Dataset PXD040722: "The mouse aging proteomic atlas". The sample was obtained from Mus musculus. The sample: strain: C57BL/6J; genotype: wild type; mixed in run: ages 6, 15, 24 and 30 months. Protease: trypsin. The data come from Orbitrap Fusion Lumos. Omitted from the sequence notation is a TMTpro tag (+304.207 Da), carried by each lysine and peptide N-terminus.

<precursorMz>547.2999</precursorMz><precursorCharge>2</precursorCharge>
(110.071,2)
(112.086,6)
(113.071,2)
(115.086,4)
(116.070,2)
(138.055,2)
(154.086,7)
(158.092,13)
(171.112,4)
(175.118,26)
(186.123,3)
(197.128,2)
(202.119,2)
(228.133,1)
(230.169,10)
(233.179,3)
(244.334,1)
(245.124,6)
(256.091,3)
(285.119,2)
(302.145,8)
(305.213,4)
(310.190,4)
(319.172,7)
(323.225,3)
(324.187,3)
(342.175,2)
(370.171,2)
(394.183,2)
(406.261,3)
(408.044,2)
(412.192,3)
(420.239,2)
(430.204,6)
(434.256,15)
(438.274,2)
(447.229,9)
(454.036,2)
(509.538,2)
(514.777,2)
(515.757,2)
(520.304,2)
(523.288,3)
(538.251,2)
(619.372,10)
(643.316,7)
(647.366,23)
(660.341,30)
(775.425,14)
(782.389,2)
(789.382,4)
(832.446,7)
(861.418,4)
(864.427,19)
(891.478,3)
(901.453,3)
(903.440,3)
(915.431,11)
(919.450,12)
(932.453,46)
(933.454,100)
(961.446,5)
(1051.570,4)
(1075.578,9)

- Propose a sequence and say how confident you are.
  ENVQGSR
Confidence: 95%

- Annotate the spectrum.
  175.12: y1 | 319.17: y3 | 447.23: y4 | 660.34: y6 | 434.26: b1 | 647.37: b3 | 775.43: b4 | 832.45: b5 | 158.09: y1-NH3 | 245.12: y2-NH3 | 302.15: y3-NH3 | 430.20: y4-NH3 | 643.32: y6-NH3 | 406.26: a1 | 520.30: a2 | 619.37: a3 | 342.18: int NVQ | 112.09: imm(R-NH3) | 305.21: tag ion

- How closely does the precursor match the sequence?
  +0.4 ppm, based on a calculated m/z of 547.2997.

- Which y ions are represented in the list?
  y1, y3, y4 and y6.

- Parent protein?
  Laminin subunit alpha-5 (Lama5, Q61001), residues 1605 to 1611.